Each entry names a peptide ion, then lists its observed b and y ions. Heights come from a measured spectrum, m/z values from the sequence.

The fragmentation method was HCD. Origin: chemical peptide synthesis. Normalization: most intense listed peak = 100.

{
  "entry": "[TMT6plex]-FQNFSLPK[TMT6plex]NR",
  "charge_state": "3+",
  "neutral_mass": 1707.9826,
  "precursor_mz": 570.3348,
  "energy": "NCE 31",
  "productMz": [175.119, 372.240, 377.239, 428.782, 472.298, 505.297, 545.832, 602.854, 619.340, 666.883, 710.921, 743.473, 766.409, 767.943, 853.441, 856.557, 943.589, 966.525, 1204.700],
  "rel_int": [67, 78, 33, 22, 22, 44, 22, 22, 89, 56, 22, 89, 33, 100, 89, 11, 22, 44, 11],
  "label": ["y1", "y4++", "b1", "y5++", "y6++", "b2", "y7++", "y8++", "b3", "y9++", "b8++", "y4", "b4", "b9++", "b5", "y5", "y6", "b6", "y8"]
}

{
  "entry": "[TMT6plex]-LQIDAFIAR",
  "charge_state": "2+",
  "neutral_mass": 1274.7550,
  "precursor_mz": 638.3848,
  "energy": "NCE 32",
  "productMz": [175.119, 246.156, 343.254, 359.240, 471.313, 506.309, 577.346, 584.397, 692.373, 699.424, 770.461, 805.457, 917.529, 933.515, 1030.613, 1101.651],
  "rel_int": [40, 4, 31, 2, 19, 3, 100, 8, 10, 88, 30, 13, 47, 37, 23, 22],
  "label": ["y1", "y2", "b1", "y3", "b2", "y4", "y5", "b3", "y6", "b4", "b5", "y7", "b6", "y8", "b7", "b8"]
}

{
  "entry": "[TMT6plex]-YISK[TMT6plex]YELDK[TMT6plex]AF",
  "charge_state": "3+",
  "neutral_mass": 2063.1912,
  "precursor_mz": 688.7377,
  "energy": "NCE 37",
  "productMz": [393.234, 475.807, 506.318, 557.339, 593.350, 594.381, 621.860, 678.402, 709.408, 735.916, 736.432, 779.948, 822.492, 836.490, 951.535, 1114.598, 1242.714],
  "rel_int": [60, 22, 28, 14, 15, 84, 43, 13, 18, 72, 100, 18, 29, 40, 12, 10, 5],
  "label": ["b1", "b4++", "b2", "b5++", "b3", "y3", "b6++", "b7++", "y4", "b8++", "y8++", "y9++", "y5", "y10++", "y6", "y7", "b6"]
}

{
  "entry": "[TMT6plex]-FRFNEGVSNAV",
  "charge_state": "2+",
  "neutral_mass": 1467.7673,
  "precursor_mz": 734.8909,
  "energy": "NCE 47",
  "productMz": [118.086, 189.123, 377.239, 462.250, 490.761, 533.340, 540.295, 583.811, 640.833, 680.408, 794.451, 923.494, 980.515, 1166.616, 1280.658],
  "rel_int": [30, 27, 39, 43, 100, 15, 23, 17, 15, 11, 12, 22, 41, 5, 5],
  "label": ["y1", "y2", "b1", "b5++", "b6++", "b2", "b7++", "b8++", "b9++", "b3", "b4", "b5", "b6", "b8", "b9"]
}

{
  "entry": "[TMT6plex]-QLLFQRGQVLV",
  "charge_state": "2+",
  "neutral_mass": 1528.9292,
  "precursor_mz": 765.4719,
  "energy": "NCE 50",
  "productMz": [118.086, 231.170, 330.239, 358.229, 471.313, 508.316, 536.827, 584.397, 586.861, 671.420, 731.465, 859.524, 946.547, 1072.646, 1172.715],
  "rel_int": [1, 10, 48, 100, 78, 2, 1, 56, 3, 2, 14, 5, 1, 1, 1],
  "label": ["y1", "y2", "y3", "b1", "b2", "b6++", "b7++", "b3", "y10++", "y6", "b4", "b5", "y8", "b7", "y10"]
}

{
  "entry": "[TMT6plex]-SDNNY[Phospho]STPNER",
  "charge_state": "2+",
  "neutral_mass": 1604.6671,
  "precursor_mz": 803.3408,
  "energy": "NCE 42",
  "productMz": [175.119, 304.162, 317.202, 418.204, 432.229, 515.257, 546.272, 616.305, 660.315, 703.337, 903.345, 946.367, 990.377, 1060.410, 1091.424, 1174.453, 1431.563],
  "rel_int": [100, 27, 23, 6, 98, 73, 25, 13, 52, 19, 17, 7, 13, 10, 11, 16, 11],
  "label": ["y1", "y2", "b1", "y3", "b2", "y4", "b3", "y5", "b4", "y6", "b5", "y7", "b6", "y8", "b7", "y9", "b10"]
}

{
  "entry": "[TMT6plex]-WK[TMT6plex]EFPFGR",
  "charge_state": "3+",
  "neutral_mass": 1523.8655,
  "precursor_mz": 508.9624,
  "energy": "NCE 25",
  "productMz": [175.119, 387.257, 416.250, 451.779, 476.262, 525.313, 555.319, 573.839, 623.330, 647.373, 675.884, 752.373],
  "rel_int": [37, 17, 12, 83, 24, 100, 26, 9, 32, 58, 67, 9],
  "label": ["y1", "b2++", "b1", "b3++", "y4", "b4++", "y7++", "b5++", "y5", "b6++", "b7++", "y6"]
}

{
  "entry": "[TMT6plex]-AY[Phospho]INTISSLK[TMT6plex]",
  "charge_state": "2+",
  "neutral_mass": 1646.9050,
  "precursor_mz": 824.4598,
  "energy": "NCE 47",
  "productMz": [301.207, 376.276, 489.360, 544.237, 576.392, 657.321, 663.424, 674.360, 771.364, 776.508, 872.412, 877.556, 991.599],
  "rel_int": [100, 47, 12, 54, 11, 11, 18, 2, 20, 4, 2, 3, 2],
  "label": ["b1", "y1", "y2", "b2", "y3", "b3", "y4", "y9++", "b4", "y5", "b5", "y6", "y7"]
}

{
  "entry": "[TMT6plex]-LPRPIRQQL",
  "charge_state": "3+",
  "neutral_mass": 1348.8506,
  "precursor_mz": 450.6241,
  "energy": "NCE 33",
  "productMz": [132.102, 298.708, 343.254, 347.234, 377.732, 403.776, 481.827, 504.309, 544.320, 545.856, 657.404, 754.457],
  "rel_int": [14, 100, 82, 4, 10, 27, 25, 24, 14, 38, 5, 65],
  "label": ["y1", "b3++", "b1", "b4++", "y6++", "b5++", "b6++", "y8++", "y4", "b7++", "y5", "y6"]
}

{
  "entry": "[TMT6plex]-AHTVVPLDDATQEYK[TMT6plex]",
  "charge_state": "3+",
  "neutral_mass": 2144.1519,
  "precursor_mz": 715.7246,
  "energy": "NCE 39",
  "productMz": [219.637, 270.161, 301.207, 319.695, 369.229, 376.276, 417.755, 438.266, 474.297, 531.811, 539.339, 589.324, 624.843, 638.382, 668.382, 737.451, 796.440, 897.488, 947.588, 968.525, 1062.615, 1083.552, 1177.641, 1198.579, 1408.716],
  "rel_int": [6, 24, 10, 21, 16, 53, 5, 26, 2, 2, 85, 15, 4, 80, 46, 100, 24, 16, 2, 5, 3, 5, 4, 5, 2],
  "label": ["b2++", "b3++", "b1", "b4++", "b5++", "y1", "b6++", "b2", "b7++", "b8++", "y2", "b9++", "b10++", "b4", "y3", "b5", "y4", "y5", "b7", "y6", "b8", "y7", "b9", "y8", "y10"]
}